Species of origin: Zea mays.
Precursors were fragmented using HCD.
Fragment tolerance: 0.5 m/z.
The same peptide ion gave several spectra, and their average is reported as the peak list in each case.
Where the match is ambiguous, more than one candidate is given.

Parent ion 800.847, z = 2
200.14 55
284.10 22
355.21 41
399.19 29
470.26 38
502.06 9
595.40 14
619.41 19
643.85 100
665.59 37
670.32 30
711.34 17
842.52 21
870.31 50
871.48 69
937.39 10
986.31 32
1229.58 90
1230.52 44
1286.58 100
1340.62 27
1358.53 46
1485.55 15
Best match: YPAHTASAADEDGAQP (0.90)
Modifications: none
Elemental formula: C67H97N19O27
Calculated monoisotopic mass: 1599.6801 Da
Explained intensity: 59%
Order taken from the database: Y1-P2, A3-A9, D10-D12, A14-Q15
Fragment annotation:
y14	1340.62
b9	870.31
b12	1229.58
b13	1286.58
b13++	643.85
b15	1485.55
y4-NH3	355.21
y5-NH3	470.26
b7-NH3	711.34
a9	842.52
b12 isotope	1230.52